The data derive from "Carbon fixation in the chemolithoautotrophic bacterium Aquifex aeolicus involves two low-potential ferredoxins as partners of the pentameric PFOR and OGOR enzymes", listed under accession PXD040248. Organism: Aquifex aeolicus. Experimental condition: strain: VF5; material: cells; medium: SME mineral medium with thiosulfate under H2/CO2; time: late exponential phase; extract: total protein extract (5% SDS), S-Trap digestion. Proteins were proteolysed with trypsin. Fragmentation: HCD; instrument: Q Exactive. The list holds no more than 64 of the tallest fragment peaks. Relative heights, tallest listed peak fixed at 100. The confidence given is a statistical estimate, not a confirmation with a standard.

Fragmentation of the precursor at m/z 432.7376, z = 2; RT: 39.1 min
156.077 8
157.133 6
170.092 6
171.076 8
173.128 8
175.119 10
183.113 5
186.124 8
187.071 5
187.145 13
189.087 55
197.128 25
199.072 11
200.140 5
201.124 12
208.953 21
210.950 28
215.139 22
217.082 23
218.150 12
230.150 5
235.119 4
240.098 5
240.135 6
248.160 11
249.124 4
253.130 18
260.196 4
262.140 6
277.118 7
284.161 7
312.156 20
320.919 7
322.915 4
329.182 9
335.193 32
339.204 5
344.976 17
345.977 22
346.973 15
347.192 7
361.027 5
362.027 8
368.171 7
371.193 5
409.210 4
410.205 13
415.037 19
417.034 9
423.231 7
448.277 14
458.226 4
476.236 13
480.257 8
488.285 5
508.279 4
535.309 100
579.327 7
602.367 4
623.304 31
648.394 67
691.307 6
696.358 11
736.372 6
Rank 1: DTISISTK - 99%
Molecular formula: C36H65N9O15 | Theoretical neutral mass: 863.4600 Da | Precursor mass error: +0.7 ppm | Bond coverage: 5 of 7 | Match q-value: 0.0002 | Protein match: Cell division protein FtsA (ftsA, O66808) | Position in protein: 94-101 | Residues whose order the peaks leave open: D1-T2, T7-K8
Peak identities: [(248.160, "y2"), (335.193, "y3"), (448.277, "y4"), (535.309, "y5"), (648.394, "y6"), (217.082, "b2"), (230.150, "y2-H2O"), (199.072, "b2-H2O"), (312.156, "b3-H2O"), (189.087, "a2")]